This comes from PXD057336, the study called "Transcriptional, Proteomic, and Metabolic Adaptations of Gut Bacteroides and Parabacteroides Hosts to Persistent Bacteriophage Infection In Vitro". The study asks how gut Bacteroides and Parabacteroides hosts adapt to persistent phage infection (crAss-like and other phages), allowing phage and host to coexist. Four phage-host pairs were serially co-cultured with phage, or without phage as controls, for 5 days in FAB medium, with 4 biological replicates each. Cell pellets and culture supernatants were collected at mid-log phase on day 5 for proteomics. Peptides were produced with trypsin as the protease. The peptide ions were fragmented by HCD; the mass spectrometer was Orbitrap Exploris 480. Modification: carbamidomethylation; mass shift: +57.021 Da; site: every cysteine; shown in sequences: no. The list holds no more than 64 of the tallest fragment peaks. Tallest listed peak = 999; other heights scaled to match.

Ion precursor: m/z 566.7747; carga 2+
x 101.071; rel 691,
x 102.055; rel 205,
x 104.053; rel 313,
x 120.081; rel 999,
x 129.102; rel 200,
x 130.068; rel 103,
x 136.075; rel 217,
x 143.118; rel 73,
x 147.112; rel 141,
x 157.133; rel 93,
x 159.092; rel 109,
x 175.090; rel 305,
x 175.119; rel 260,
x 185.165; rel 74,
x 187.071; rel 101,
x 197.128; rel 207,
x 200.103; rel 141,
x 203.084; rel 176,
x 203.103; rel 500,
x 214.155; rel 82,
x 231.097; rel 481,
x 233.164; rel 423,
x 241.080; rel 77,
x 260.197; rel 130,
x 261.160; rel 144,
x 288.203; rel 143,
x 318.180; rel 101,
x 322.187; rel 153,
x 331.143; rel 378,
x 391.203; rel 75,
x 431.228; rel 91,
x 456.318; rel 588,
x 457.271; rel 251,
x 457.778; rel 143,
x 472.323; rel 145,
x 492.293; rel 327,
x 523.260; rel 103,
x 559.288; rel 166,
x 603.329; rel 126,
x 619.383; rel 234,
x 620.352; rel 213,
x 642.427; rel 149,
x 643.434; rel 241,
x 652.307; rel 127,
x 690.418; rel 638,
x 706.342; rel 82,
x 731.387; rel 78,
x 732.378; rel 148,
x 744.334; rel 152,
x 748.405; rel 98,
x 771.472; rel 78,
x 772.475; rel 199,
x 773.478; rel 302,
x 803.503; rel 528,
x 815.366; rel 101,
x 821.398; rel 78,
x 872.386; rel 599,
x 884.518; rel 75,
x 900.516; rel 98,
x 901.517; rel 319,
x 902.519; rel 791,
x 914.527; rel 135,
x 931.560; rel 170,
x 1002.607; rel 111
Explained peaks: 175.119 (y1 +R), 523.260 (y4 +FSN), 652.307 (y5 +E), 815.366 (y6 +Y), 872.386 (y7 +G), 261.160 (b2 +FL), 318.180 (b3 +G), 233.164 (a2), 102.055 (E immonium), 120.081 (F immonium), 136.075 (Y immonium)
Best candidate: FLGYEFSNR, probability 98%
Monoisotopic mass: 1131.5349 Da | Explained intensity: 22% | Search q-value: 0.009 | Source protein: site-specific DNA-methyltransferase (adenine-specific) (GKD59_09700, A0A6I2MVL8) | Order taken from the database: F1-L2, F6-N8
Apparently also in the isolation window: MAQIAYPVIK, 2+, precursor 567.32. Ions: 147.112 (y1), 203.084 (b2), 260.197 (y2), 331.143 (b3), 456.318 (y4), 619.383 (y5), 690.418 (y6), 803.503 (y7), 931.560 (y8)